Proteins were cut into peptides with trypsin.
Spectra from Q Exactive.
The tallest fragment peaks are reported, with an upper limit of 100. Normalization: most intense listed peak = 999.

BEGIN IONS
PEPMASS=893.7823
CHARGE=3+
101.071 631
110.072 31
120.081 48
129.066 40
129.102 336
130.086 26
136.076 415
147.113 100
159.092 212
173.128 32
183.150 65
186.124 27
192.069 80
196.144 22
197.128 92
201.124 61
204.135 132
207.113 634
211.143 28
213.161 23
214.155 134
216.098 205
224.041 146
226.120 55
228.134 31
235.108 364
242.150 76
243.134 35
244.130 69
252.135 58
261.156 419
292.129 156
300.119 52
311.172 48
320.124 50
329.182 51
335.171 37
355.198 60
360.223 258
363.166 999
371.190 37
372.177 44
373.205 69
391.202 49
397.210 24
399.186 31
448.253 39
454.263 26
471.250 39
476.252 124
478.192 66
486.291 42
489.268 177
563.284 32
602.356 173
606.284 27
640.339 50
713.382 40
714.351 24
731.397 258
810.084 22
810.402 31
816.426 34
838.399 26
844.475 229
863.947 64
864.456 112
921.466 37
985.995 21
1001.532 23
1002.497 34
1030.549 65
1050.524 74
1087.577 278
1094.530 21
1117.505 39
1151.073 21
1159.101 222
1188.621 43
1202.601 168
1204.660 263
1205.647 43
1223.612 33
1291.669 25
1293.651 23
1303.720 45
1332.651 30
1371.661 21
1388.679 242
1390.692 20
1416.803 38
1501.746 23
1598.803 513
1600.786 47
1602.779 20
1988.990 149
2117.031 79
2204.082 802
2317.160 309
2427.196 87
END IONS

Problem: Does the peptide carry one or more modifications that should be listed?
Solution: Yes, the peptide bears deamidation on N14.

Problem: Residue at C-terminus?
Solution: K, lysine.

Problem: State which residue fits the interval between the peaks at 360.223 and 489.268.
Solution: The gap is 129.045, which matches glutamate (E), residue mass 129.043.

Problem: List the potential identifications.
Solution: AYQISQFDKPIGEN(deam)GWIEIEVGGK
Chance of being right: 99%

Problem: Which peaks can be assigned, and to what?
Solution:
ion	m/z
imm Q	101.071
imm F	120.081
y(1)-H2O	129.102
y(1)-NH3	130.086
imm Y	136.076
y(1)	147.113
imm W	159.092
int(IS-CO)	173.128
int(PI-CO)	183.150
y(2)-H2O	186.124
int(IS)	201.124
y(2)	204.135
a(2)	207.113
int(PI)	211.143
int(QI-CO)	214.155
int(SQ)	216.098
b(2)	235.108
int(QI)	242.150
int(IE)	243.134
y(3)-NH3	244.130
y(3)	261.156
int(YQ)	292.129
int(QIS-H2O)	311.172
int(QIS)	329.182
a(3)	335.171
y(4)	360.223
b(3)	363.166
int(EIE)	372.177
int(PIGE)	397.210
a(4)	448.253
int(DKPI)	454.263
y(5)-H2O	471.250
b(4)	476.252
int(SQFD)	478.192
y(5)	489.268
b(5)	563.284
y(6)	602.356
y(7)-H2O	713.382
y(7)	731.397
b(7)	838.399
y(8)	844.475
y(16)++	863.947
y(16)++ isotope	864.456
y(17)++	921.466
y(18)-H2O++	985.995
y(9)	1030.549
y(19)-NH3++	1050.524
y(10)	1087.577
y(21)++	1159.101
y(11)	1202.601
b(11)	1291.669
y(13)-NH3	1371.661
y(13)	1388.679
y(14)	1501.746
y(15)	1598.803
y(18)	1988.990
y(19)	2117.031
y(20)	2204.082
y(21)	2317.160
y(22)-H2O	2427.196

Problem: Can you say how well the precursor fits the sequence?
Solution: Theoretical m/z = 893.7815, thus error = +0.8 ppm.

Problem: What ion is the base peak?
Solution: At m/z 363.166 the ion is b(3), which denotes the first 3 residues (AYQ), charge 1+.

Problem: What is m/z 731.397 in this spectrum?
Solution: m/z 731.397 is labelled y(7), which refers to the last 7 residues (EIEVGGK), charge 1+.

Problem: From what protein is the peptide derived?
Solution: Aspartyl/glutamyl-tRNA(Asn/Gln) amidotransferase subunit B (gatB, O30509), residues 89 to 112.